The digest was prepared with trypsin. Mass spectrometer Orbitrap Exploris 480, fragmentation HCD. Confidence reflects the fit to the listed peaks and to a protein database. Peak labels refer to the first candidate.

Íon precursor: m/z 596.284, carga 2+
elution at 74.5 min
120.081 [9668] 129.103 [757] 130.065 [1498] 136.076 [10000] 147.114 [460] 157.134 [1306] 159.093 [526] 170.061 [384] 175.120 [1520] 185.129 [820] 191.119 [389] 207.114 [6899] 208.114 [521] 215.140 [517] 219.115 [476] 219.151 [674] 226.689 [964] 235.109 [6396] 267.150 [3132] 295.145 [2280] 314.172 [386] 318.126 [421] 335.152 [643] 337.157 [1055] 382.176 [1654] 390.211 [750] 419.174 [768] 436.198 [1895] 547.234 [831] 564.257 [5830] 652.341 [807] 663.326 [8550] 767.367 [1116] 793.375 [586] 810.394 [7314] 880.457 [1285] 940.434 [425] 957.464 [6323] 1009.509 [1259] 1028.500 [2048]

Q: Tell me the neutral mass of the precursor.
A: 1190.553 Da. Working: subtract the proton mass 1.00728 from the m/z, then multiply by 2.

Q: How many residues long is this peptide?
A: Peptide length = 9 residues.

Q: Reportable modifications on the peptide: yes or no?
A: Yes, it has carbamidomethylation on C8.

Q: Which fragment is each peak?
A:
- 120.081: imm. F
- 136.076: imm. Y
- 175.120: y_1
- 191.119: internal AF-CO
- 207.114: a_2
- 219.115: internal AF
- 235.109: b_2
- 267.150: internal FF-CO
- 295.145: internal FF
- 318.126: y_2-NH3
- 335.152: y_2
- 382.176: b_3
- 419.174: y_3-NH3
- 436.198: y_3
- 547.234: y_4-NH3
- 564.257: y_4
- 663.326: y_5
- 793.375: y_6-NH3
- 810.394: y_6
- 940.434: y_7-NH3
- 957.464: y_7
- 1028.500: y_8

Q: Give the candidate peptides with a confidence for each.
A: YAFFVQTC[+57.0215]R - 99%

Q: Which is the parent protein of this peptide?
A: High mobility group protein B1 (HMGB1, P09429), residues 16 to 24; number of other genes with the same peptide: 3.

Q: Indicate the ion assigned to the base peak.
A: m/z 136.076 = imm. Y; the immonium ion of tyrosine.

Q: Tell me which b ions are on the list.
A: b2 and b3.

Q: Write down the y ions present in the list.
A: y1, y2, y3, y4, y5, y6, y7 and y8.